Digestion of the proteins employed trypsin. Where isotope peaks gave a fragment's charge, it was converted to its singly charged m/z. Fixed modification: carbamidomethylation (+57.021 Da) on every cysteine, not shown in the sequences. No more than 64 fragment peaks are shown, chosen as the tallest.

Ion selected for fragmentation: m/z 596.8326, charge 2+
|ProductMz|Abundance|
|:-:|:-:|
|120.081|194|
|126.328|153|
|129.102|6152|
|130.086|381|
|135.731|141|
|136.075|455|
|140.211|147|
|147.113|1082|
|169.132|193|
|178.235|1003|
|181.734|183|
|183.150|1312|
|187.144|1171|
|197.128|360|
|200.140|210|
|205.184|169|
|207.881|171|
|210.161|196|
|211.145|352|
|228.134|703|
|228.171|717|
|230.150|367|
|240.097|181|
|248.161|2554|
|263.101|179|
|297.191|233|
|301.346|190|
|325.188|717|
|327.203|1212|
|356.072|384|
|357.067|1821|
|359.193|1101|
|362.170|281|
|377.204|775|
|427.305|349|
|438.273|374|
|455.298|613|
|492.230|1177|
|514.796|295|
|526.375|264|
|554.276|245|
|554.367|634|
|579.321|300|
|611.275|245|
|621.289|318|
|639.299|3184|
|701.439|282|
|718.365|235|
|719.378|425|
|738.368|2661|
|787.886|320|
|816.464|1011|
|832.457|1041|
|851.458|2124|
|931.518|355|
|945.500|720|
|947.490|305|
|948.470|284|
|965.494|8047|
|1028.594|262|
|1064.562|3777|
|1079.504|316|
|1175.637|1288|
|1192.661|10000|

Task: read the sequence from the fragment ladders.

A neutral mass of 1191.651 Da follows from the precursor at m/z 596.8326 with charge 2+.

y series, reading in from the C-terminus, initial value water plus a proton (19.018):
y1 147.113: +128.095 = K
y2 248.161: +101.048 = T
y3 377.204: +129.043 = E
y4 492.230: +115.026 = D
y5 639.299: +147.069 = F
y6 738.368: +99.069 = V
y7 851.458: +113.090 = L/I
y8 965.494: +114.036 = N
y9 1064.562: +99.068 = V
MH+ exceeds the last y ion by 128.10, corresponding to K

b series, read from the N-terminus, beginning at a proton (1.007):
b2 228.171: +227.164 = a mass that would fit K + V
b4 455.298: +227.127 = a mass that would fit A + R, or L/I + N, or Q + V
b5 554.367: +99.069 = V
b6 701.439: +147.072 = F
b7 816.464: +115.025 = D
b8 945.500: +129.036 = E
From the last b ion up to MH+ less water: 229.15 = a mass that would fit K + T

It matches KVNLVFDETK, which is 1191.650 Da by calculation. Telling L from I takes more than these masses.

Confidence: confident
Peak identities: y1 147.113, y2 248.161, y3 377.204, y4 492.230, y5 639.299, y6 738.368, y7 851.458, y8 965.494, y9 1064.562, b2 228.171, b4 455.298, b5 554.367, b6 701.439, b7 816.464, b8 945.500, y1-18 129.102, y1-17 130.086, y2-18 230.150, y3-18 359.193, y5-18 621.289, y8-18 947.490, y8-17 948.470, b2-18 210.161, b2-17 211.145, b3-17 325.188, b4-17 438.273, a4 427.305, a5 526.375, prec 1192.661, int. NL-28 200.140, int. NL 228.134, int. FD 263.101, int. VNL 327.203, int. VFD 362.170, imm. F 120.081